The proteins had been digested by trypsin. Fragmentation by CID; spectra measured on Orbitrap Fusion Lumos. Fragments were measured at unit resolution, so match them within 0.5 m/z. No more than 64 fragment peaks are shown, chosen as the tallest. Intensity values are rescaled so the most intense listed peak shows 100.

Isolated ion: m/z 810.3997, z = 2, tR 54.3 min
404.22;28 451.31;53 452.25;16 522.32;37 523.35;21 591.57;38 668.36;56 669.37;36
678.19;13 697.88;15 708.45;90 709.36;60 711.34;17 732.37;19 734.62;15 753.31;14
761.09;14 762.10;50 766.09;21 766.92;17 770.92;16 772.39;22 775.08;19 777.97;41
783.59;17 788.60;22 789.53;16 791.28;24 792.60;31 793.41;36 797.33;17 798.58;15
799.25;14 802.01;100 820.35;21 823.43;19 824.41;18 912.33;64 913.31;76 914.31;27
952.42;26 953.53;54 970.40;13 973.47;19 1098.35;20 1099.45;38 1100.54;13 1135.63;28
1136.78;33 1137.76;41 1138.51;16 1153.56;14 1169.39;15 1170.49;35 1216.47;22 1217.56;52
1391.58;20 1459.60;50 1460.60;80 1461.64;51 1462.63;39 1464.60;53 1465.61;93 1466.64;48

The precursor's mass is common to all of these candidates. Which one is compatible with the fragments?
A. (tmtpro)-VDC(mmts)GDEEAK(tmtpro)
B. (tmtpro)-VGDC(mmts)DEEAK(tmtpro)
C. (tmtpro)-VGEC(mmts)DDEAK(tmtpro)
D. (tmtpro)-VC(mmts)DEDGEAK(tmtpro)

D
How many b and y ions match? 8 for A, 6 for B, 7 for C and 12 for D.

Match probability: 99%
Ions assigned: [(404.22, "b1"), (451.31, "y1"), (452.25, "y1 isotope"), (522.32, "y2"), (668.36, "b3"), (708.45, "y4"), (797.33, "b4"), (823.43, "y5"), (912.33, "b5"), (952.42, "y6"), (1098.35, "b7"), (1169.39, "b8"), (1216.47, "y8")]